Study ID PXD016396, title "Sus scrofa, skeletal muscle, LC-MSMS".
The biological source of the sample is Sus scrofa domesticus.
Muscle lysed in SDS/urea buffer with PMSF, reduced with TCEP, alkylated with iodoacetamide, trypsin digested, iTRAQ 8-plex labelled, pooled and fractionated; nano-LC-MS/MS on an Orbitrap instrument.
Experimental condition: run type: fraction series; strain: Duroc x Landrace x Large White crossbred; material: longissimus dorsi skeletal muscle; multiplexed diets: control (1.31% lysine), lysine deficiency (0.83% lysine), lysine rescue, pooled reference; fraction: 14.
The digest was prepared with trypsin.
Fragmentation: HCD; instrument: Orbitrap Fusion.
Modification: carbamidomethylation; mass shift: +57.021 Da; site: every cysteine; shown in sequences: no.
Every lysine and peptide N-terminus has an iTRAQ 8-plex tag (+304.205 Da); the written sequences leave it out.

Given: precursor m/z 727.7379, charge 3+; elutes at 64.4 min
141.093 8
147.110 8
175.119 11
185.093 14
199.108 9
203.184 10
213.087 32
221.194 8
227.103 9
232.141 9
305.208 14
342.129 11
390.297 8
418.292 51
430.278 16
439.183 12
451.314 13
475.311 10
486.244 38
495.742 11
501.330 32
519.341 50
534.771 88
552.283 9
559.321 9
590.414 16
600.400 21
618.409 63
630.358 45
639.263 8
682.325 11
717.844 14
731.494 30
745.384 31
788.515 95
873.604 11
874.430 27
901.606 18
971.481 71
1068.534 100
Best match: LTVLGLPDPPEDAEVVGR 99%
Modifications: only the fixed ones | Molecular formula: C90[13C]7H161N24[15N]O31 | Calculated monoisotopic mass: 2180.1996 Da | Error: -3.5 ppm | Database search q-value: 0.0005
Explained peaks:
m/z 175.119: y1
m/z 185.093: PD-CO internal
m/z 199.108: PE-CO internal
m/z 213.087: PD internal
m/z 227.103: PE internal
m/z 232.141: y2
m/z 342.129: PED internal
m/z 430.278: y4
m/z 439.183: DPPE internal
m/z 486.244: y9(2+)
m/z 501.330: b2-H2O
m/z 519.341: b2
m/z 534.771: y10(2+)
m/z 559.321: y5
m/z 590.414: a3
m/z 600.400: b3-H2O
m/z 618.409: b3
m/z 630.358: y6
m/z 639.263: PPEDAE internal
m/z 731.494: b4
m/z 745.384: y7
m/z 788.515: b5
m/z 873.604: a6
m/z 874.430: y8
m/z 901.606: b6
m/z 971.481: y9
m/z 1068.534: y10